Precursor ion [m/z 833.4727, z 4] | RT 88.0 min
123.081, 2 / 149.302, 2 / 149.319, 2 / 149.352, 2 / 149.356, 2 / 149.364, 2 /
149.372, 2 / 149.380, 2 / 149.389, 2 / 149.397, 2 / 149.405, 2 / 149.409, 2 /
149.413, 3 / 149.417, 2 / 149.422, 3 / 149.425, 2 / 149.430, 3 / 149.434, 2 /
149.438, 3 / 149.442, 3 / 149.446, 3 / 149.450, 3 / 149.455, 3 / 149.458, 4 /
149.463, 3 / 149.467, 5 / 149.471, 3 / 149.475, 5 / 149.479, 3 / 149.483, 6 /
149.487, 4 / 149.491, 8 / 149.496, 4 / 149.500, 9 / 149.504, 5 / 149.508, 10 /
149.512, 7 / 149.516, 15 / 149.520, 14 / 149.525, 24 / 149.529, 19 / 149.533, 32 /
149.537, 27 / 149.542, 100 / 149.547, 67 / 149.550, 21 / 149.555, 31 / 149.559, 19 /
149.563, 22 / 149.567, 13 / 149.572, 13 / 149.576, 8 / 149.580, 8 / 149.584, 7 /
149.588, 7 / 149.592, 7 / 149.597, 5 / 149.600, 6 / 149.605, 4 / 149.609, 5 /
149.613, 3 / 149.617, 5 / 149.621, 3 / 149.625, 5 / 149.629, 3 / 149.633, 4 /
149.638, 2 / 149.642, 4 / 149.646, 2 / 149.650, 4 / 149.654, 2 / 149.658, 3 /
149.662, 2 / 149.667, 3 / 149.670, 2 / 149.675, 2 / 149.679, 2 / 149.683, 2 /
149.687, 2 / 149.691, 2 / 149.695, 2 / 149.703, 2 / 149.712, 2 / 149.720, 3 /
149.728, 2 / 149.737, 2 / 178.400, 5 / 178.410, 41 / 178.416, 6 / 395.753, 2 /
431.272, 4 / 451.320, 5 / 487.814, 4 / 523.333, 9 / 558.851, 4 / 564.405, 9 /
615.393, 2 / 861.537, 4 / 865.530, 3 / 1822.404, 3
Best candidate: [+304.2071]-TISALAIAALAEAATPYGIESFDSVLK[+304.2071] - 0.60; or other - 0.40
Peak annotations:
* 451.320 = y1+
* 564.405 = y2+
* 861.537 = b6+
* 865.530 = y5+

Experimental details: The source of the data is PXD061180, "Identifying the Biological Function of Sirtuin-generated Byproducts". In terms of species, the sample is from Homo sapiens. Experimental condition: strain: HCT116; material: cell lysate; extract: soluble fraction after 48-58 °C heat gradient; multiplexed treatments: water control, O-acetyl-ADP-ribose, ADP-ribose, nicotinamide, NAD, AMP (1 mM each). Peptides were produced with trypsin as the protease. Which instrument and fragmentation? Orbitrap Fusion Lumos and HCD.